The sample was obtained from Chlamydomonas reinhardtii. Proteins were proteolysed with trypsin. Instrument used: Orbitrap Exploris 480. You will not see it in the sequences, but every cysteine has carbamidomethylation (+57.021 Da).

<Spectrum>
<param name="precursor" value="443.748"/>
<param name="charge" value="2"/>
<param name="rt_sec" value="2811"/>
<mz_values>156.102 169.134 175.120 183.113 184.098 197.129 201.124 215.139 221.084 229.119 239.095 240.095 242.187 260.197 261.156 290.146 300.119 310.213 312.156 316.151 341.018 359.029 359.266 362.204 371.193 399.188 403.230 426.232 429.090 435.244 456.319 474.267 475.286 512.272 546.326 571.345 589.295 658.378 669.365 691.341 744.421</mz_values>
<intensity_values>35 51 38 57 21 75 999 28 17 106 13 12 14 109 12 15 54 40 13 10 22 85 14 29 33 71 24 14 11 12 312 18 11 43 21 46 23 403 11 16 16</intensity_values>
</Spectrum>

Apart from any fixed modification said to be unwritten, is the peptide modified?
No.

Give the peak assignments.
{"169.134": "int(PV-CO)", "197.129": "int(PV)", "201.124": "a2", "229.119": "b2", "242.187": "y2-H2O", "260.197": "y2", "300.119": "int(SDP)", "310.213": "int(PVL)", "312.156": "int(DPV)", "316.151": "b3", "359.266": "y3", "399.188": "int(SDPV)", "456.319": "y4", "571.345": "y5", "658.378": "y6"}

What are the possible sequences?
1) DLSDPVLK, 0.99

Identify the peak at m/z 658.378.
That's y6 at m/z 658.378, in other words the last 6 residues (SDPVLK), charge 1+.

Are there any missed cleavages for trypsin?
No, none.